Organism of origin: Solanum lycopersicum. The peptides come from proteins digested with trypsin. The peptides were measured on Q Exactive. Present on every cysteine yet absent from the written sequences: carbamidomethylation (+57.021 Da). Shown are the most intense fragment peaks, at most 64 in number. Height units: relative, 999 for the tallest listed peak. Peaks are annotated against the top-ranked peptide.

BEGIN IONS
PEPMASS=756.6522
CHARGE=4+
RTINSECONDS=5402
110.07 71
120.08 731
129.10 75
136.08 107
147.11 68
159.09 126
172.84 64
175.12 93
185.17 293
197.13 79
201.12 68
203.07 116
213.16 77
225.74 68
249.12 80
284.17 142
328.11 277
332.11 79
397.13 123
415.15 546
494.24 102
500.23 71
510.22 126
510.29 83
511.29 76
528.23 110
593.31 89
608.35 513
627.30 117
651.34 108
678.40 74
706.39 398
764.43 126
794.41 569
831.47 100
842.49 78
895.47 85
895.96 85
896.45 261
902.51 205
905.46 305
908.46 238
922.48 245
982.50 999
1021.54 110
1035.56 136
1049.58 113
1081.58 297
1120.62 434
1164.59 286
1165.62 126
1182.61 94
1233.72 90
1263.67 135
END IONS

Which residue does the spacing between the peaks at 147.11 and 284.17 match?
The peaks are 137.06 apart, matching histidine (H) with residue mass 137.06.

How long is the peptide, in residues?
29 residues in total.

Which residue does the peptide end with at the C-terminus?
Lysine (K).

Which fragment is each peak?
m/z 147.11: y1
m/z 284.17: y2
m/z 608.35: y6
m/z 794.41: y8
m/z 922.48: y9
m/z 1035.56: y10
m/z 1164.59: y11
m/z 1263.67: y12
m/z 895.96: y17^2+
m/z 213.16: b2
m/z 593.31: b6
m/z 706.39: b7
m/z 902.51: b9
m/z 1049.58: b10
m/z 1120.62: b11
m/z 1233.72: b12
m/z 129.10: y1-H2O
m/z 905.46: y9-NH3
m/z 185.17: a2
m/z 678.40: a7
m/z 197.13: internal-PV
m/z 201.12: internal-SI
m/z 203.07: internal-DS
m/z 328.11: internal-PDD
m/z 415.15: internal-PDDS
m/z 528.23: internal-PDDSI
m/z 627.30: internal-PDDSIV
m/z 110.07: imm(H)
m/z 120.08: imm(F)

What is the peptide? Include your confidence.
VLGGEHLPVFALPDDSIVEIQGEPAGVHK
Confidence in the match: 99%

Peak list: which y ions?
y1, y2, y6, y8, y9, y10, y11, y12 and y17.

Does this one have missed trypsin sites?
No.